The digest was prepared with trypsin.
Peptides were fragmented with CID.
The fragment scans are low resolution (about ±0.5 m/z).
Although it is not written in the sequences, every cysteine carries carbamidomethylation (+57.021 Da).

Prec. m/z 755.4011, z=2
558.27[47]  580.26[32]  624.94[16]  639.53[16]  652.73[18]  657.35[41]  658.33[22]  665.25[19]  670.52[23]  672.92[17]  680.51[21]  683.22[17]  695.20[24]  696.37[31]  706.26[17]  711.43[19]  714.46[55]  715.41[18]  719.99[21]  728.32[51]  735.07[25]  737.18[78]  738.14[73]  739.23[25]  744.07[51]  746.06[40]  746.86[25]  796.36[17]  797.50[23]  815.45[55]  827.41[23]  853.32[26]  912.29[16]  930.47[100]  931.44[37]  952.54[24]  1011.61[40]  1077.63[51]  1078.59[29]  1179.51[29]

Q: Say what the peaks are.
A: y5 at 558.27; y6 +V at 657.35; y7 +A at 728.32; y8 +S at 815.45; y9 +D at 930.47; y10 +F at 1077.63; y12(2+) +DF at 670.52; b5 at 580.26; b6 +D at 695.20; b8 +SA at 853.32; b9 +V at 952.54; b11 +NL at 1179.51; y7-NH3 at 711.43; precursor-H2O(2+) at 746.06; y6+i at 658.33; y9+i at 931.44; y10+i at 1078.59

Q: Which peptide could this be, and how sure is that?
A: VADFFDSAVNLALK (0.99)

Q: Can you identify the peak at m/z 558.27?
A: What appears at m/z 558.27 is y5, namely the last 5 residues (NLALK), charge 1+.

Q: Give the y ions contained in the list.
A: y5, y6, y7, y8, y9, y10 and y12.